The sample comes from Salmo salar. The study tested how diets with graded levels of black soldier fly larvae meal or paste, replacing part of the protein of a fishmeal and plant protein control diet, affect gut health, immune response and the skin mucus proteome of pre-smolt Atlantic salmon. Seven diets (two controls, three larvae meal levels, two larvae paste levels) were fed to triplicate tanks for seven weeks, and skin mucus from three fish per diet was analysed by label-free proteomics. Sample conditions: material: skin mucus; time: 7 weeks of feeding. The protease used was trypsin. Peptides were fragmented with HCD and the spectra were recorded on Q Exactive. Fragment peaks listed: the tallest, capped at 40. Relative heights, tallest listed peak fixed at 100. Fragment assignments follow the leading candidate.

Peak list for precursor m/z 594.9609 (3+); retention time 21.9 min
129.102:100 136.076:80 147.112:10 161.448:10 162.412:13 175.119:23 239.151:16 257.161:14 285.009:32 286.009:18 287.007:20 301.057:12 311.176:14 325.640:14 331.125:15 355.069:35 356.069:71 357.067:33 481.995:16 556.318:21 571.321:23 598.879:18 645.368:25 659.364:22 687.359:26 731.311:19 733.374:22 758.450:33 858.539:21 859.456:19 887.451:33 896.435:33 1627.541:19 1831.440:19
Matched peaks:
  147.11 y1+ +K
  733.37 y6+
  896.44 y7+ +Y
  556.32 b5+
  687.36 b6+ +M
  887.45 b8+ +AE
  129.10 y1-H2O+
  257.16 y2-H2O+
  239.15 b2-NH3+
  659.36 a6+
  136.08 Y immonium
Candidate sequences:
- VRQATMAEYEETVQK (90%)
Precursor mass error: -0.5 ppm; Matched intensity: 42%; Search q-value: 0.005; Organism: Salmo salar; Neutral mass: 1781.861 Da; Order not fixed by the main ion series: V1-T5, A7-E8, E10-Q14